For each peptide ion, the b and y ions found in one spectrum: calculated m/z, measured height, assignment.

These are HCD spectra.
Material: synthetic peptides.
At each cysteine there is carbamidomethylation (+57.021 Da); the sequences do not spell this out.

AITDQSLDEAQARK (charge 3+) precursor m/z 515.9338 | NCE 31
    147.113:56 y1
    185.128:175 b2
    286.176:25 b3
    287.177:23 y5^2
    303.214:20 y2
    374.251:36 y3
    409.212:24 y7^2
    465.754:29 y8^2
    509.270:118 y9^2
    529.262:18 b5
    573.299:174 y10^2
    630.813:199 y11^2
    681.336:999 y12^2
    702.389:103 y6
    817.416:144 y7
    930.500:45 y8
    1017.532:99 y9

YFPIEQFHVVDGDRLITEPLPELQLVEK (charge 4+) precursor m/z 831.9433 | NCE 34
    147.113:226 y1
    276.155:384 y2
    311.139:559 b2
    375.224:274 y3
    408.192:44 b3
    478.277:971 y8^2
    488.308:250 y4
    583.345:61 y10^2
    616.366:109 y5
    644.000:22 b16^3
    729.451:264 y6
    800.776:32 y21^3
    849.799:18 y22^3
    858.493:153 y7
    889.525:64 y15^2
    892.485:28 y23^3
    935.499:132 y24^3
    955.546:999 y8
    965.497:40 b16^2
    973.194:86 y25^3
    975.549:175 y17^2
    1005.545:580 y26^3
    1033.062:92 y18^2
    1054.568:32 y27^3
    1068.630:19 y9
    1080.542:111 b18^2
    1082.597:214 y19^2
    1132.131:135 y20^2
    1165.683:135 y10
    1185.610:39 b20^2
    1200.660:203 y21^2
    1274.194:81 y22^2
    1294.725:20 y11
    1338.224:26 y23^2
    1395.773:38 y12
    1402.745:44 y24^2

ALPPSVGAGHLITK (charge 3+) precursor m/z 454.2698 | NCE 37
    147.113:999 y1
    185.128:173 b2
    248.160:524 y2
    282.181:757 b3
    306.197:153 y5^2
    361.245:187 y3
    398.737:174 y8^2
    444.240:207 b10^2
    466.266:430 b5
    474.329:253 y4
    540.314:645 y11^2
    622.356:185 b7
    668.409:215 y6
    739.446:182 y7
    796.468:997 y8
    895.536:247 y9
    982.568:471 y10

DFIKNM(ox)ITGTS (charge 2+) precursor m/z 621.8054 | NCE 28
    106.050:64 y1
    207.098:454 y2
    263.103:999 b2
    264.119:93 y3
    365.167:176 y4
    376.187:265 b3
    383.184:198 b6^2
    439.726:36 b7^2
    478.251:51 y5
    490.250:440 b8^2
    490.758:260 y9^2
    504.282:78 b4
    518.760:128 b9^2
    569.284:132 b10^2
    618.325:105 b5
    739.329:19 y7
    765.360:368 b6
    867.424:404 y8
    878.444:338 b7
    979.492:213 b8
    980.508:335 y9
    1036.513:126 b9
    1137.561:22 b10